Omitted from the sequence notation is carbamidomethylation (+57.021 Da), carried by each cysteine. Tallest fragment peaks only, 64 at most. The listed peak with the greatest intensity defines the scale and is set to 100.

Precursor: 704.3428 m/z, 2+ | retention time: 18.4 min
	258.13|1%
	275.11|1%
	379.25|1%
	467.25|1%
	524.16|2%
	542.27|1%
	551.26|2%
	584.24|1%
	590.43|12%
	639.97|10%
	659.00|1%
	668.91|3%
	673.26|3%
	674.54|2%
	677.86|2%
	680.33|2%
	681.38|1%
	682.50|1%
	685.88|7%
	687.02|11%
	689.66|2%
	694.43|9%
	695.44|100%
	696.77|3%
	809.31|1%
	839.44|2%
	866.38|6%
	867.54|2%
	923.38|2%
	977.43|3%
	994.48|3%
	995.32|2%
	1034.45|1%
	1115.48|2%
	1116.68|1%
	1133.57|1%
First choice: no reliable match
Precursor neutral mass: 1406.671 Da

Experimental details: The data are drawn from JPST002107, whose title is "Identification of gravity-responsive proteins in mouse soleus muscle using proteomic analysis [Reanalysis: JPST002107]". The sample was obtained from Mus musculus. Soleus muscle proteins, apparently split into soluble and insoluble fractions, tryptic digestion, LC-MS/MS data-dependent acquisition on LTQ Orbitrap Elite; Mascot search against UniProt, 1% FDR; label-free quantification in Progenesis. Protein cleavage by trypsin. Instrument used: LTQ Orbitrap Elite. Fragmentation used: CID. Fragment m/z values are accurate only to about 0.5.